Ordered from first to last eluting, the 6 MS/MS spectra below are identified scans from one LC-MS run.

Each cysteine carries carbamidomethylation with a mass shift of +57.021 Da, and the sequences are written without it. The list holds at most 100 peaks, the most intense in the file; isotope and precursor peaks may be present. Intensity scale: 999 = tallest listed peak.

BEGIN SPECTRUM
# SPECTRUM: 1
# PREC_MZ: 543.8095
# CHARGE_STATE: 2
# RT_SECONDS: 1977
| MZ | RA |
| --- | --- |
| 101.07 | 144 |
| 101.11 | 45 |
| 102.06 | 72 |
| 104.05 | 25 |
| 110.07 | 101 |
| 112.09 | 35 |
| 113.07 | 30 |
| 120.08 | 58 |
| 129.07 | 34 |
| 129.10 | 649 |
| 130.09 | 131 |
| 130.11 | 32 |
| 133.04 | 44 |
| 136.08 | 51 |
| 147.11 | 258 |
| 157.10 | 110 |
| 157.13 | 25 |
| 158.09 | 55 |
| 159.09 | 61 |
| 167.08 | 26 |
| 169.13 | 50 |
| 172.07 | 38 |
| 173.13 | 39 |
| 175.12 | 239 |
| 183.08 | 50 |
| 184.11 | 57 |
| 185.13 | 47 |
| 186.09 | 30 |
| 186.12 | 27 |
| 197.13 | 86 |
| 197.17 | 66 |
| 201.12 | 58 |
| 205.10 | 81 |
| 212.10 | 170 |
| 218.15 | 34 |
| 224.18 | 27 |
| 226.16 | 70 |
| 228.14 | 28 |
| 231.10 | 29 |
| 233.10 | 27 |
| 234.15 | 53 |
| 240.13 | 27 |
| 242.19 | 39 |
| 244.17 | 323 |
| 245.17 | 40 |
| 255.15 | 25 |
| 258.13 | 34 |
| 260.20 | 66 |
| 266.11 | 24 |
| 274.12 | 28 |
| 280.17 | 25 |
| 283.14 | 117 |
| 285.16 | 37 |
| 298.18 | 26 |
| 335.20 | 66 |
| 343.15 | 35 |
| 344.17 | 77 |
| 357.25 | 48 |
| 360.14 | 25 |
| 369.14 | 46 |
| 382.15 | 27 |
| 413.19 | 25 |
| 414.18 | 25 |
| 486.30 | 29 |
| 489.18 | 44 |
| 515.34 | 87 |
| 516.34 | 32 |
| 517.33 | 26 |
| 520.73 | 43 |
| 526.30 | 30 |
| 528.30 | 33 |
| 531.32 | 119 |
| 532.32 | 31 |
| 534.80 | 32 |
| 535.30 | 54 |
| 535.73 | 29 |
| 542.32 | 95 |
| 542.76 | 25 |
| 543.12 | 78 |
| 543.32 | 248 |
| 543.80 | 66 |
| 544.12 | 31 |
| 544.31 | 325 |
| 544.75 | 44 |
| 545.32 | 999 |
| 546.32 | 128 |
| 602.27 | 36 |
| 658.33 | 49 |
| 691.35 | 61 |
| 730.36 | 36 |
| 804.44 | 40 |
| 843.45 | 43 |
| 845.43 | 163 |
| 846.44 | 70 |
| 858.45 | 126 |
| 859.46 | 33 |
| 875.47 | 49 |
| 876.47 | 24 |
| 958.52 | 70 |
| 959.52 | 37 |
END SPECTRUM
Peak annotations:
m/z 147.11: y1
m/z 244.17: y2
m/z 357.25: y3
m/z 486.30: y4
m/z 845.43: y7
m/z 958.52: y8
m/z 242.19: b2
m/z 730.36: b6
m/z 843.45: b7
m/z 129.10: y1-H2O
m/z 130.09: y1-NH3
m/z 226.16: y2-H2O
m/z 224.18: b2-H2O
m/z 101.11: a1
m/z 534.80: precursor-H2O^2+
m/z 535.30: precursor-NH3^2+
m/z 360.14: internal TEE
m/z 489.18: internal TEEE
m/z 102.06: Imm-E
m/z 130.11: y1-H2O 13C
m/z 245.17: y2 13C
m/z 846.44: y7 13C
m/z 959.52: y8 13C
Sequence: KLTEEELPK
Assignment confidence: 99%
Calculated monoisotopic mass: 1085.5968 Da; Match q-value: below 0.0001; Residues the ladder does not order: T3-E5

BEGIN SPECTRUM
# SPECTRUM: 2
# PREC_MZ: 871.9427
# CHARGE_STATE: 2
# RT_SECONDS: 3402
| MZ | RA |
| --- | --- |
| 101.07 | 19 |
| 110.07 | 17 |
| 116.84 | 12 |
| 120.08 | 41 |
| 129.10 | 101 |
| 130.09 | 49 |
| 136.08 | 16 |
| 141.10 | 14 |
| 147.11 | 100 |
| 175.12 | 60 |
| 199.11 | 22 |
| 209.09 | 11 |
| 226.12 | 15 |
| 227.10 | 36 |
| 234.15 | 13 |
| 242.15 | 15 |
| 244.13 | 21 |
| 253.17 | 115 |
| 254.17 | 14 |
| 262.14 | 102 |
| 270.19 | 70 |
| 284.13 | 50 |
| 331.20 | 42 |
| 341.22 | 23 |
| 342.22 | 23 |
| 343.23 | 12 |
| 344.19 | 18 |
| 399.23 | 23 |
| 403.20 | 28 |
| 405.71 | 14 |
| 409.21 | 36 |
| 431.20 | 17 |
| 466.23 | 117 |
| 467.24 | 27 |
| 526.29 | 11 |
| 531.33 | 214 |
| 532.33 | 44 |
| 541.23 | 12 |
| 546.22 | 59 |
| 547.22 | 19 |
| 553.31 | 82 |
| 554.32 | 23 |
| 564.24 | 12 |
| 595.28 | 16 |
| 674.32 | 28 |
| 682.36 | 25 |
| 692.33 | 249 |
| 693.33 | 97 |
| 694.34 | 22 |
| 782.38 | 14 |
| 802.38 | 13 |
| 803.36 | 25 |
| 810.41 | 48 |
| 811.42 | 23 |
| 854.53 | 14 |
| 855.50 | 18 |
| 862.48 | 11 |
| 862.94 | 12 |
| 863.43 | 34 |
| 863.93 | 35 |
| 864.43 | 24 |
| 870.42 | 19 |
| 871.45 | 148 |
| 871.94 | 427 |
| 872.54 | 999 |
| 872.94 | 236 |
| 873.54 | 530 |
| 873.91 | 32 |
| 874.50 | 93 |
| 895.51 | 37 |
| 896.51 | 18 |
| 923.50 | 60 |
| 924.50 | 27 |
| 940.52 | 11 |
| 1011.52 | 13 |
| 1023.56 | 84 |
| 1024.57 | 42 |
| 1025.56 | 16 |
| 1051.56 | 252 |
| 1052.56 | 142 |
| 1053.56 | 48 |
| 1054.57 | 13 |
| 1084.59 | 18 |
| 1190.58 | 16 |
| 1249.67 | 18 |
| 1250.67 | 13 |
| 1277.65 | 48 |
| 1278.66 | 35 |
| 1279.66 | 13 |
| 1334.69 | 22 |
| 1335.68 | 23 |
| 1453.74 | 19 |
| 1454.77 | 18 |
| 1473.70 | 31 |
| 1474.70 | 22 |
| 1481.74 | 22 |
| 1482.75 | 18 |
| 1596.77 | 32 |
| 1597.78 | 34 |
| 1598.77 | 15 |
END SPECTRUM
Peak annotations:
m/z 147.11: y1
m/z 262.14: y2
m/z 409.21: y3
m/z 466.23: y4
m/z 595.28: y5
m/z 692.33: y6
m/z 1190.58: y10
m/z 1473.70: y13
m/z 270.19: b2
m/z 553.31: b5
m/z 682.36: b6
m/z 810.41: b7
m/z 405.71: b7^2+
m/z 923.50: b8
m/z 1051.56: b9
m/z 526.29: b9^2+
m/z 1277.65: b11
m/z 1334.69: b12
m/z 1481.74: b13
m/z 1596.77: b14
m/z 129.10: y1-H2O
m/z 130.09: y1-NH3
m/z 244.13: y2-H2O
m/z 674.32: y6-H2O
m/z 802.38: y7-H2O
m/z 803.36: y7-NH3
m/z 253.17: b2-NH3
m/z 895.51: a8
m/z 1023.56: a9
m/z 1453.74: a13
m/z 862.94: precursor-H2O^2+
m/z 863.43: precursor-NH3^2+
m/z 871.94: precursor^2+
m/z 199.11: internal PE-CO
m/z 209.09: internal PE-H2O
m/z 226.12: internal QP
m/z 227.10: internal PE
m/z 242.15: internal QL
m/z 284.13: internal PAD
m/z 431.20: internal PEGF
m/z 541.23: internal PADEQ
m/z 546.22: internal PEGFD
m/z 101.07: Imm-Q
m/z 120.08: Imm-F
m/z 254.17: b2-NH3 13C
m/z 467.24: y4 13C
m/z 547.22: internal PEGFD 13C
m/z 554.32: b5 13C
m/z 693.33: y6 13C
m/z 694.34: y6 13C2
m/z 811.42: b7 13C
m/z 863.93: precursor-NH3^2+ 13C
m/z 864.43: precursor-NH3^2+ 13C2
m/z 896.51: a8 13C
m/z 924.50: b8 13C
m/z 1024.57: a9 13C
m/z 1025.56: a9 13C2
m/z 1052.56: b9 13C
m/z 1053.56: b9 13C2
m/z 1054.57: b9 13C3
m/z 1278.66: b11 13C
m/z 1279.66: b11 13C2
m/z 1335.68: b12 13C
m/z 1474.70: y13 13C
m/z 1482.75: b13 13C
m/z 1597.78: b14 13C
m/z 1598.77: b14 13C2
Sequence: LRPADEQLQPEGFDK
Assignment confidence: 99%
Calculated monoisotopic mass: 1741.8635 Da; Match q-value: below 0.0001; Residues the ladder does not order: L1-R2, P3-D5

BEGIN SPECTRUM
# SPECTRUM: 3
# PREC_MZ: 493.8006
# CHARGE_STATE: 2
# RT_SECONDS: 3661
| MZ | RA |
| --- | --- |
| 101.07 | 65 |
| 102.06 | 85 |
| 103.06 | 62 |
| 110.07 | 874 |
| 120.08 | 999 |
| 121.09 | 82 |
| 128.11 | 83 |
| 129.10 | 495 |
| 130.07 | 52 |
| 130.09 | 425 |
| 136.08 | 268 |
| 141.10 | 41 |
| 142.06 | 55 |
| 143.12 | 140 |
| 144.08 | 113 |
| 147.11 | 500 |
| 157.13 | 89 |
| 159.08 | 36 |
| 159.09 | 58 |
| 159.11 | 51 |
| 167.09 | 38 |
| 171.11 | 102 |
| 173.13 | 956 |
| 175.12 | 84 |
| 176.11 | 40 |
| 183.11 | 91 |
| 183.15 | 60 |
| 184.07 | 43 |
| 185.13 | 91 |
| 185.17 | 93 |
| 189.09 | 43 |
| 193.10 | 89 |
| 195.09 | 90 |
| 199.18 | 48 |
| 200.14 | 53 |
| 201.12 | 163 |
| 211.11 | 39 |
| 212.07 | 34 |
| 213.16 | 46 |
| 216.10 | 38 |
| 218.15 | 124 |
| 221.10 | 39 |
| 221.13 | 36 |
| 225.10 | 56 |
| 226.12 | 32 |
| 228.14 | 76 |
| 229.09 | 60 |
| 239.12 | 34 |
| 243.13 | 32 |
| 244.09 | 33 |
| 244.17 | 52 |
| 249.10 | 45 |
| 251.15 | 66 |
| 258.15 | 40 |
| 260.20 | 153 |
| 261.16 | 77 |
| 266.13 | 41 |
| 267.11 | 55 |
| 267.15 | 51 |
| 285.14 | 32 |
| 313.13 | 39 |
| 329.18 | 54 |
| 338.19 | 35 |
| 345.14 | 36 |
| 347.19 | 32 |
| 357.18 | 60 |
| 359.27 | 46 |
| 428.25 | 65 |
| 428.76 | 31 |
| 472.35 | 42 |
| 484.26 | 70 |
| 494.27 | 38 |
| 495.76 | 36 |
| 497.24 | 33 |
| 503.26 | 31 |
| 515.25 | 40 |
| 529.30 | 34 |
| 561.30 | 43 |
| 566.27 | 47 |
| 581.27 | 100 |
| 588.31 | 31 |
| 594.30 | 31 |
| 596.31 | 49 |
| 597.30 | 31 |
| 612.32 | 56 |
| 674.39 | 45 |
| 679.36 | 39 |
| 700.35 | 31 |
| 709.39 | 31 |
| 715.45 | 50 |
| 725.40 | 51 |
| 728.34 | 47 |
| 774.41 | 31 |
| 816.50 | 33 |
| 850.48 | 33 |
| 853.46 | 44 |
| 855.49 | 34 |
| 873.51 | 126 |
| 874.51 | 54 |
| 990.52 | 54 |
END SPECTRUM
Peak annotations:
m/z 147.11: y1
m/z 260.20: y2
m/z 359.27: y3
m/z 472.35: y4
m/z 715.45: y6
m/z 873.51: y8
m/z 171.11: b2
m/z 515.25: b5
m/z 129.10: y1-H2O
m/z 130.09: y1-NH3
m/z 855.49: y8-H2O
m/z 428.25: y8-H2O^2+
m/z 497.24: b5-H2O
m/z 709.39: b7-H2O
m/z 143.12: a2
m/z 244.17: a3
m/z 102.06: Imm-E
m/z 428.76: y8-H2O^2+ 13C
m/z 874.51: y8 13C
Sequence: LGTNELVIK
Assignment confidence: 99%
Calculated monoisotopic mass: 985.5808 Da; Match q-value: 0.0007; Residues the ladder does not order: N4-E5

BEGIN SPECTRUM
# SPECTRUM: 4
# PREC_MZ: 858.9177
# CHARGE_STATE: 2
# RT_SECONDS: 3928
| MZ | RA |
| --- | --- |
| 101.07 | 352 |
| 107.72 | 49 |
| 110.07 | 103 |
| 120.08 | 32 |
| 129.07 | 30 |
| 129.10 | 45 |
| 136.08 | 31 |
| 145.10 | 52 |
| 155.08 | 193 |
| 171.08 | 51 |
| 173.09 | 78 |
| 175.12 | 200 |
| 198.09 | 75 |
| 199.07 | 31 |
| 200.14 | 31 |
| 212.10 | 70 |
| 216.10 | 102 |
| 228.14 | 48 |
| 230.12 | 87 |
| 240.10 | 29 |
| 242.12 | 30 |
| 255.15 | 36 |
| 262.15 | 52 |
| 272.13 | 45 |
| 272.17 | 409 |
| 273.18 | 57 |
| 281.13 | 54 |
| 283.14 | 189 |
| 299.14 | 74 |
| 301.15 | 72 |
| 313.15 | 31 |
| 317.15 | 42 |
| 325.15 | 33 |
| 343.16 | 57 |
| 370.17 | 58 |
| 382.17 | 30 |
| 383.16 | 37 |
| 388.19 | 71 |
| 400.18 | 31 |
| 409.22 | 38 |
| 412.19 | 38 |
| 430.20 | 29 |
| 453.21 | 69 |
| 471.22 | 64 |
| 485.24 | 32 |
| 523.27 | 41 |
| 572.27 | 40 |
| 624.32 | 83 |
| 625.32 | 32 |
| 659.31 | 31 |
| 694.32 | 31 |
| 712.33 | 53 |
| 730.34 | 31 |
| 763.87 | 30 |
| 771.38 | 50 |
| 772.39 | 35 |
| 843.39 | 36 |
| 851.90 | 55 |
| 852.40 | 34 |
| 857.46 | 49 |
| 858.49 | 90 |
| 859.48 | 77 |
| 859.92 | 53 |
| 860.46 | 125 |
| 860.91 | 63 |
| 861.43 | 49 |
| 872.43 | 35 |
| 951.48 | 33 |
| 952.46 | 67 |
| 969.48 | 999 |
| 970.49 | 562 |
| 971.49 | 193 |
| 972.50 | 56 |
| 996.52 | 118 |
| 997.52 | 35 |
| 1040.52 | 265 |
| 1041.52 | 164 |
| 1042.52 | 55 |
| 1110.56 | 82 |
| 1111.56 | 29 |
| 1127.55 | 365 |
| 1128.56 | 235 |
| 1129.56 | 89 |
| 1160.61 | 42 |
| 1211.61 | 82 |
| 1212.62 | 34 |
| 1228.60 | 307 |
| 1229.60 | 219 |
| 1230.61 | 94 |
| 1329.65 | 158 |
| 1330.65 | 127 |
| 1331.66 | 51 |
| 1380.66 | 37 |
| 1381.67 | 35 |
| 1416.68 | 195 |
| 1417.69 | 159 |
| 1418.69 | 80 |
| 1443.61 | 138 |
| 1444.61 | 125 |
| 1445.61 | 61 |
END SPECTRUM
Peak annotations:
m/z 175.12: y1
m/z 262.15: y2
m/z 409.22: y3
m/z 523.27: y4
m/z 624.32: y5
m/z 771.38: y6
m/z 872.43: y7
m/z 969.48: y8
m/z 485.24: y8^2+
m/z 1040.52: y9
m/z 1127.55: y10
m/z 1228.60: y11
m/z 1329.65: y12
m/z 1416.68: y13
m/z 173.09: b2
m/z 301.15: b3
m/z 388.19: b4
m/z 951.48: y8-H2O
m/z 952.46: y8-NH3
m/z 763.87: y14-H2O^2+
m/z 155.08: b2-H2O
m/z 283.14: b3-H2O
m/z 370.17: b4-H2O
m/z 471.22: b5-H2O
m/z 572.27: b6-H2O
m/z 659.31: b7-H2O
m/z 730.34: b8-H2O
m/z 145.10: a2
m/z 198.09: internal QS-H2O
m/z 212.10: internal TQ-H2O
m/z 216.10: internal QS
m/z 230.12: internal TQ
m/z 299.14: internal TQS-H2O
m/z 317.15: internal TQS
m/z 101.07: Imm-Q
m/z 120.08: Imm-F
m/z 625.32: y5 13C
m/z 772.39: y6 13C
m/z 970.49: y8 13C
m/z 971.49: y8 13C2
m/z 972.50: y8 13C3
m/z 1041.52: y9 13C
m/z 1042.52: y9 13C2
m/z 1128.56: y10 13C
m/z 1129.56: y10 13C2
m/z 1229.60: y11 13C
m/z 1230.61: y11 13C2
m/z 1330.65: y12 13C
m/z 1331.66: y12 13C2
m/z 1417.69: y13 13C
m/z 1418.69: y13 13C2
Sequence: ATQSTTSAPTFTNFSR
Assignment confidence: 99%
Calculated monoisotopic mass: 1715.8115 Da; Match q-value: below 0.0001; Residues the ladder does not order: A1-T2

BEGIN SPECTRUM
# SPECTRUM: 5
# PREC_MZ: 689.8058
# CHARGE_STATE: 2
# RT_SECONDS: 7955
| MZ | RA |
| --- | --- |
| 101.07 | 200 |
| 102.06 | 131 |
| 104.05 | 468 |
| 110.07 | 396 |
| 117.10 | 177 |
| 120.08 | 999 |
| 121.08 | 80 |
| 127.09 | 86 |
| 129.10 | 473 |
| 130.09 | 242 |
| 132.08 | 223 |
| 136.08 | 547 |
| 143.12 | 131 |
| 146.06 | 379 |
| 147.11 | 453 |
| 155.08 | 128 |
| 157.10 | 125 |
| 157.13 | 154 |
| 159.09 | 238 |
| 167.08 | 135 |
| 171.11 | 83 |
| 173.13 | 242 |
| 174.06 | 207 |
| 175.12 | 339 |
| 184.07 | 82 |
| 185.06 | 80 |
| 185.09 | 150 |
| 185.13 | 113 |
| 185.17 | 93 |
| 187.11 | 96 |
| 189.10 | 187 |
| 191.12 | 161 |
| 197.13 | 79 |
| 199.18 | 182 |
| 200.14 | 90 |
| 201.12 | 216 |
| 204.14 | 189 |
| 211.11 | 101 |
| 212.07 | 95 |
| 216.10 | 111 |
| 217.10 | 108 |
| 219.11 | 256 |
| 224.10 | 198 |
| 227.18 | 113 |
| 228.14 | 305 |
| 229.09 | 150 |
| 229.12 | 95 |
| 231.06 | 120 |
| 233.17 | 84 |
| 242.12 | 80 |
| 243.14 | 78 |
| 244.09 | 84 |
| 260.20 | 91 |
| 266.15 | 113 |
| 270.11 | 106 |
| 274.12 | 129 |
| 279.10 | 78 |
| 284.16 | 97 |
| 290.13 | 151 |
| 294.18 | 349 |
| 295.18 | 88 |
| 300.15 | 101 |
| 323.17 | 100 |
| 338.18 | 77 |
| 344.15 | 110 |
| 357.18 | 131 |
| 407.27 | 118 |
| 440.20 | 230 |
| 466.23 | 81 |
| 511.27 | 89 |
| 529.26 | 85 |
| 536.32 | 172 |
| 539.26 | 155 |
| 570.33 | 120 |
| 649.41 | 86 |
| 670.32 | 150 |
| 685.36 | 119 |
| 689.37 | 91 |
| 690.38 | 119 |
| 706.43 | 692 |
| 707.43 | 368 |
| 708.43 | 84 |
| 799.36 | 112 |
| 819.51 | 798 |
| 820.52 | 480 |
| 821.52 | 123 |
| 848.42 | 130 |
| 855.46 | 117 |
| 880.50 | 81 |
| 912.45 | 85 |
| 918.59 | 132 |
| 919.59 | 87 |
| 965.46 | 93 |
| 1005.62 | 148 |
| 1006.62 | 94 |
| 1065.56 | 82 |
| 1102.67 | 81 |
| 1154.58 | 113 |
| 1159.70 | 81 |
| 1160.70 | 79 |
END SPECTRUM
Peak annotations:
m/z 147.11: y1
m/z 294.18: y2
m/z 407.27: y3
m/z 570.33: y4
m/z 685.36: y5
m/z 848.42: y6
m/z 174.06: b1
m/z 129.10: y1-H2O
m/z 130.09: y1-NH3
m/z 146.06: a1
m/z 102.06: Imm-E
m/z 104.05: Imm-M
m/z 120.08: Imm-F
m/z 136.08: Imm-Y
m/z 121.08: Imm-F 13C
Sequence: [+42.0106]-MNNEYDYLFK
Assignment confidence: 99%
Calculated monoisotopic mass: 1377.5911 Da; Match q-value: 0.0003; Residues the ladder does not order: N2-E4

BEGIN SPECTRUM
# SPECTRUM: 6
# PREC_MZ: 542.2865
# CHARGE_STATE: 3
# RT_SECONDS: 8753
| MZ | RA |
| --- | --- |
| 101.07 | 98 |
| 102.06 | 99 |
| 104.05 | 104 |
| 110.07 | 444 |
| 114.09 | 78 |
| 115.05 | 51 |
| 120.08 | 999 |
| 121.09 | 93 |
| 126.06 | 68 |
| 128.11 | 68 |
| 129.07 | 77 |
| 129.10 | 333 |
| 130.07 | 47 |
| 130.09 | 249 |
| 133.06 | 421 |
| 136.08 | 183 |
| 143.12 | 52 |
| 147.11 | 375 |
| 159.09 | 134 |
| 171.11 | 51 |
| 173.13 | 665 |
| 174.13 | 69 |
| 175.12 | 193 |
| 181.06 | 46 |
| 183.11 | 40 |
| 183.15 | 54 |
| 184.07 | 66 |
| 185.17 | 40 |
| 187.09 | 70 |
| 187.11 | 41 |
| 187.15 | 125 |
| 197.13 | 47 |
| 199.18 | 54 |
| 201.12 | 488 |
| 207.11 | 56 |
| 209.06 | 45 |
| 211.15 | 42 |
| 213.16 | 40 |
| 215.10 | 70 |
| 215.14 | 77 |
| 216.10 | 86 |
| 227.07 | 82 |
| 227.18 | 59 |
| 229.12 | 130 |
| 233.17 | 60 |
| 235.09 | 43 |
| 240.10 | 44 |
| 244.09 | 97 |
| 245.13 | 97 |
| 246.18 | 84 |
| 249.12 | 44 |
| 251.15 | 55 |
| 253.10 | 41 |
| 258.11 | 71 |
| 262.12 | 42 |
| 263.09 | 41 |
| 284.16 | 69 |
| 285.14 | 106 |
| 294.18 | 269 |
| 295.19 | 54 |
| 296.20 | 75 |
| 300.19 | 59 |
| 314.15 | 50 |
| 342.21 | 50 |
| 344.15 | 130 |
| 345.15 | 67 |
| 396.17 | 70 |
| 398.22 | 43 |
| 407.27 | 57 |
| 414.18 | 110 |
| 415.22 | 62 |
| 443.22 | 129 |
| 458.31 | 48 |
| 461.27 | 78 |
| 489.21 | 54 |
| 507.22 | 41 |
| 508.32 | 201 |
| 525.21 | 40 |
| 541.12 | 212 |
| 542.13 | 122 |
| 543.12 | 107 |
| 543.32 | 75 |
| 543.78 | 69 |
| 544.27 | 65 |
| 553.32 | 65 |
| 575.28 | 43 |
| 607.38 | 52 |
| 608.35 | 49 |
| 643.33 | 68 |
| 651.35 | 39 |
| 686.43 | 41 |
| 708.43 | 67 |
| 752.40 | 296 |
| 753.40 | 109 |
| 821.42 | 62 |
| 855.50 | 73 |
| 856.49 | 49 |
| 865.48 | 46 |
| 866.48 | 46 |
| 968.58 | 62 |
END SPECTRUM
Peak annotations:
m/z 147.11: y1
m/z 294.18: y2
m/z 407.27: y3
m/z 508.32: y4
m/z 607.38: y5
m/z 708.43: y6
m/z 855.50: y7
m/z 968.58: y8
m/z 553.32: y9^2+
m/z 244.09: b2
m/z 129.10: y1-H2O
m/z 130.09: y1-NH3
m/z 227.07: b2-NH3
m/z 216.10: a2
m/z 396.17: internal EFH-H2O
m/z 398.22: internal FHL
m/z 414.18: internal EFH
m/z 461.27: internal LFTV
m/z 101.07: Imm-Q
m/z 102.06: Imm-E
m/z 110.07: Imm-H
m/z 120.08: Imm-F
m/z 121.09: Imm-F 13C
m/z 295.19: y2 13C
Sequence: DQEFHLFTVTLFK
Assignment confidence: 99%
Calculated monoisotopic mass: 1623.8297 Da; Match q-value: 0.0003; Residues the ladder does not order: D1-Q2, E3-F4

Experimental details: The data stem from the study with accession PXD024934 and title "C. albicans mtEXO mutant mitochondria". The sample was prepared from Candida albicans. Experimental condition: material: isolated mitochondria; extract: FASP trypsin digest. enzyme=trypsin. The instrument in this experiment was LTQ Orbitrap Elite; ions were fragmented by HCD.